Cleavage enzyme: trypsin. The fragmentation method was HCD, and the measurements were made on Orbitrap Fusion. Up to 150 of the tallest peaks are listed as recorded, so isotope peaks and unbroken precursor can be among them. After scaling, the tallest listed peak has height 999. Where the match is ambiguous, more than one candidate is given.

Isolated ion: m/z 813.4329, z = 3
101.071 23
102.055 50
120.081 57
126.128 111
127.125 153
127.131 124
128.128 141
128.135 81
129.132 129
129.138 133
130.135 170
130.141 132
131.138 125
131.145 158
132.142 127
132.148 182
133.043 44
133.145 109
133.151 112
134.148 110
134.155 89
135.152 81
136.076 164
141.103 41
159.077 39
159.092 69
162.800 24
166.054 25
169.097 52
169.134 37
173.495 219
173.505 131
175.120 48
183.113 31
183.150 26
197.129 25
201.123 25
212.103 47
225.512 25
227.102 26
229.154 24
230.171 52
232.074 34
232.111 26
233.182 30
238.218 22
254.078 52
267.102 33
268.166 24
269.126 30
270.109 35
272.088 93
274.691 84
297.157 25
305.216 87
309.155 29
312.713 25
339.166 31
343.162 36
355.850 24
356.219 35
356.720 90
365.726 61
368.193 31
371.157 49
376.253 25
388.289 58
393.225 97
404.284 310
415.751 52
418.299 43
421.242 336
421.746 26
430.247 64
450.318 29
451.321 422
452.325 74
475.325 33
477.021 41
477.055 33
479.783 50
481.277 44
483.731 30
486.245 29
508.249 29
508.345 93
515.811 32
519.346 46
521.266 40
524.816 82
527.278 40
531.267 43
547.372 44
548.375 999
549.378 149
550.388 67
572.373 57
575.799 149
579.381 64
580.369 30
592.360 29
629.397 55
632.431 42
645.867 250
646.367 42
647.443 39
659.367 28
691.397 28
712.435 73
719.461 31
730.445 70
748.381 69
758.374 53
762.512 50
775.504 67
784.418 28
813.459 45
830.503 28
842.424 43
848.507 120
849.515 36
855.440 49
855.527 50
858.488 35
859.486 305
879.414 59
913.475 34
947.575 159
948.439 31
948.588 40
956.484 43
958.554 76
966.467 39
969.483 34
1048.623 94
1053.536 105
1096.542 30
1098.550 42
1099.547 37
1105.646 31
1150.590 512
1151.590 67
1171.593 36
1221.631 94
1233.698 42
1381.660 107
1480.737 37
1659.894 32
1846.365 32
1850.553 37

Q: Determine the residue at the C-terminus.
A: Residue: arginine (R).

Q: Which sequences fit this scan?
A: {"[TMTpro]-VPAGTEVVC[Carbamidomethyl]APPTAYIDFAR": "99%"}

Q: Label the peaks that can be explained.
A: 102.06 -> immonium E, 120.08 -> immonium F, 126.13 -> reporter, 127.13 -> reporter, 127.13 -> reporter, 128.13 -> reporter, 128.14 -> reporter, 129.13 -> reporter, 129.14 -> reporter, 130.14 -> reporter, 130.14 -> reporter, 131.14 -> reporter, 131.15 -> reporter, 132.14 -> reporter, 132.15 -> reporter, 133.04 -> immonium C(cam), 133.15 -> reporter, 133.15 -> reporter, 134.15 -> reporter, 134.16 -> reporter, 135.15 -> reporter, 136.08 -> immonium Y, 175.12 -> y1+, 305.22 -> cleaved tag, 393.23 -> y3+, 404.28 -> b1+, 508.25 -> y4+, 527.28 -> y9++, 572.37 -> b3+, 575.80 -> y10++, 629.40 -> b4+, 712.44 -> b5-H2O+, 730.45 -> b5+, 855.44 -> y7+, 859.49 -> b6+, 956.48 -> y8+, 958.55 -> b7+, 969.48 -> y18++, 1053.54 -> y9+, 1150.59 -> y10+, 1151.59 -> y10+ isotope, 1221.63 -> y11+, 1381.66 -> y12+, 1480.74 -> y13+